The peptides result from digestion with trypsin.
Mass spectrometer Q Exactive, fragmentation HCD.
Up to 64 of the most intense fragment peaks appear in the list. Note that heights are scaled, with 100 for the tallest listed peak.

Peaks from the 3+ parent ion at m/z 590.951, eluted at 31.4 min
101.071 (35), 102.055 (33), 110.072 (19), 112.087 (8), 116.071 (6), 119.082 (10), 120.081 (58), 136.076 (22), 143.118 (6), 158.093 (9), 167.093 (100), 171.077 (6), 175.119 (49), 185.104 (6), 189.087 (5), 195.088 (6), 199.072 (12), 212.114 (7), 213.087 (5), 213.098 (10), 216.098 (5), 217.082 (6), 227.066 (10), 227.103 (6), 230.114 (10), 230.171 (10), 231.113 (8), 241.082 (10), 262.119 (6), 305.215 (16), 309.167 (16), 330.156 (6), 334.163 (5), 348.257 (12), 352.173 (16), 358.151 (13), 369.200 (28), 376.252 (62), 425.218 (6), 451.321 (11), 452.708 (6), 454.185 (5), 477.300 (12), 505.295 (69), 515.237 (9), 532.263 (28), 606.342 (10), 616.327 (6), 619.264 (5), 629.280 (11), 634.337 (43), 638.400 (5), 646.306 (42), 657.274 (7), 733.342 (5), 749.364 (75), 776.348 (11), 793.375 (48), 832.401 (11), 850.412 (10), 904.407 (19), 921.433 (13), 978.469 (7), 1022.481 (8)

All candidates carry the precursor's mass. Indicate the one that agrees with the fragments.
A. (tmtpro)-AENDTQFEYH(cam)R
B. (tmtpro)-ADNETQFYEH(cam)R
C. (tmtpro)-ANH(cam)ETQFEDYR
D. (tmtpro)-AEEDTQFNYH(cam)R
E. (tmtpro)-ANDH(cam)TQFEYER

D = (tmtpro)-AEEDTQFNYH(cam)R. For the b and y ions, the match counts are 6 for A, 4 for B, 2 for C, 14 for D and 2 for E.

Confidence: 90%
Marked peaks: 175.119 -> y1+ | 369.200 -> y2+ | 185.104 -> y2++ | 532.263 -> y3+ | 646.306 -> y4+ | 793.375 -> y5+ | 921.433 -> y6+ | 1022.481 -> y7+ | 376.252 -> b1+ | 505.295 -> b2+ | 634.337 -> b3+ | 749.364 -> b4+ | 850.412 -> b5+ | 978.469 -> b6+ | 158.093 -> y1-NH3+ | 352.173 -> y2-NH3+ | 515.237 -> y3-NH3+ | 629.280 -> y4-NH3+ | 776.348 -> y5-NH3+ | 904.407 -> y6-NH3+ | 452.708 -> y6-NH3++ | 616.327 -> b3-H2O+ | 832.401 -> b5-H2O+ | 348.257 -> a1+ | 477.300 -> a2+ | 606.342 -> a3+ | 189.087 -> internal DT-CO | 199.072 -> internal DT-H2O | 217.082 -> internal DT | 230.114 -> internal TQ | 262.119 -> internal FN | 330.156 -> internal YH(cam)-CO | 358.151 -> internal YH(cam) | 619.264 -> internal FNYH(cam) | 101.071 -> Q immonium | 102.055 -> E immonium | 110.072 -> H immonium | 112.087 -> R-NH3 immonium | 120.081 -> F immonium | 136.076 -> Y immonium | 305.215 -> whole tag